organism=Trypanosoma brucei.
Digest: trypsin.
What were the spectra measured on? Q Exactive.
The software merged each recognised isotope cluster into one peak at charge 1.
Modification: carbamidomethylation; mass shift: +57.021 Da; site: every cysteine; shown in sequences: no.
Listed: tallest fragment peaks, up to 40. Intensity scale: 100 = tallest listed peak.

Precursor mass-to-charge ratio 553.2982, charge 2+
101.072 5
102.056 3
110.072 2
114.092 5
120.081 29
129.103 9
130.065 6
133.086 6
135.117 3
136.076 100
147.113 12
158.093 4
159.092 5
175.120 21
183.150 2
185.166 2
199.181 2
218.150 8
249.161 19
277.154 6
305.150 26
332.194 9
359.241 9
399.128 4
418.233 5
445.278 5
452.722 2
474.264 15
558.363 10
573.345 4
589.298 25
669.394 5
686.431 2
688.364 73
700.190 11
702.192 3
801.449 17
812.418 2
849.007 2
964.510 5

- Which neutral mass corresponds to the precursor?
  1104.582 Da, obtained as 2 × (m/z − 1.00728).

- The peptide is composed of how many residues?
  Peptide length = 9 residues.

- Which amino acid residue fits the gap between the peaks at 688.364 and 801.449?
  The spacing comes out at 113.085. That corresponds to leucine or isoleucine (L/I), residue mass 113.084.

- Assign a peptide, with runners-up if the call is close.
  [Acetyl]-VYLVDDLAR, probability 99%

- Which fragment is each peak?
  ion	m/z
a1	114.09
imm(Y)	136.08
y1-NH3	158.09
y1	175.12
a2	277.15
b2	305.15
y3	359.24
b3	418.23
y4	474.26
y5	589.30
y6	688.36
y7	801.45
y8	964.51

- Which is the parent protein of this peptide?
  Pyruvate transporter 0 (M4HZ01), residues 2 to 10.

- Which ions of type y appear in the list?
  y1, y3, y4, y5, y6, y7 and y8.

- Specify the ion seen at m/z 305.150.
  m/z 305.150 corresponds to b2, i.e. the first 2 residues (VY), charge 1+.

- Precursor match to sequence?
  m/z (calc) = 553.2980; error = +0.3 ppm.